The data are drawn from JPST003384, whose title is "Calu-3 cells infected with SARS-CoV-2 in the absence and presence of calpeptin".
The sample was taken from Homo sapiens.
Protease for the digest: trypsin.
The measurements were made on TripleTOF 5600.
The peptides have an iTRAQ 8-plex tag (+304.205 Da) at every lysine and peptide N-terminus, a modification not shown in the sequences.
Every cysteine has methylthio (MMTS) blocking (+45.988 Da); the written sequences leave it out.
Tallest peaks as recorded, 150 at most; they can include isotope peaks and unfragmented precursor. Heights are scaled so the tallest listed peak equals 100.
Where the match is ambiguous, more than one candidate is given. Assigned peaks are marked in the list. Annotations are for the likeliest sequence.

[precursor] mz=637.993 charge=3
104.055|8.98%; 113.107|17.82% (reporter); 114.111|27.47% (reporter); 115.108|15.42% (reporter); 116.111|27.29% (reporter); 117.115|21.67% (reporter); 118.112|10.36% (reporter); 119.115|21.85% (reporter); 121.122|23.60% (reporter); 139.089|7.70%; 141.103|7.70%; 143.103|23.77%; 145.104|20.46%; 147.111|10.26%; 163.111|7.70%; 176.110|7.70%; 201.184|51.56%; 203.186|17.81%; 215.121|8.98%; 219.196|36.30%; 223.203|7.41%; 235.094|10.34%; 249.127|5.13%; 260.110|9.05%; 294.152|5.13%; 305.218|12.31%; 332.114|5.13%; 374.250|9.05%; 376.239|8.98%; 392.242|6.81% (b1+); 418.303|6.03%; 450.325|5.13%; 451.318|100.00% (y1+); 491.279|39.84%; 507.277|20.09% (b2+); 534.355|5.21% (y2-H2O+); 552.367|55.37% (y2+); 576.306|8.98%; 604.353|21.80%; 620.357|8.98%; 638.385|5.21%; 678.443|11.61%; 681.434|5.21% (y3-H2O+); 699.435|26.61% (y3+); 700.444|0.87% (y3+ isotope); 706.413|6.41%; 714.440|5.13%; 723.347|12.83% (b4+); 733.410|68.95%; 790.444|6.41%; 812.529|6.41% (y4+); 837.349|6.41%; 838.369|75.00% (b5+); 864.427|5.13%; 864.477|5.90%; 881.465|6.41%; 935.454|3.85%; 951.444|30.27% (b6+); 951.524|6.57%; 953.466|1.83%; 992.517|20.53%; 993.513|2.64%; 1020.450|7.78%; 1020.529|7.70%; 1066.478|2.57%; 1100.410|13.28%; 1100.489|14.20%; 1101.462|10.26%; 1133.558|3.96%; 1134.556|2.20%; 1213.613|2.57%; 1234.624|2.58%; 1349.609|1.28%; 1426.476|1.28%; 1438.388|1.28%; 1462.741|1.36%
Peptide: SDSEDICLFTK
Assignment confidence: firm
Modifications: only the fixed ones; Calculated mass: 1910.9579 Da; Matched intensity: 46%; Backbone bonds with an ion: 9 of 10; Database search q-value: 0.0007; Source protein: Ribosomal L1 domain-containing protein 1 (RSL1D1, O76021); Position in protein: 90-100; Residues whose order the peaks leave open: S3-E4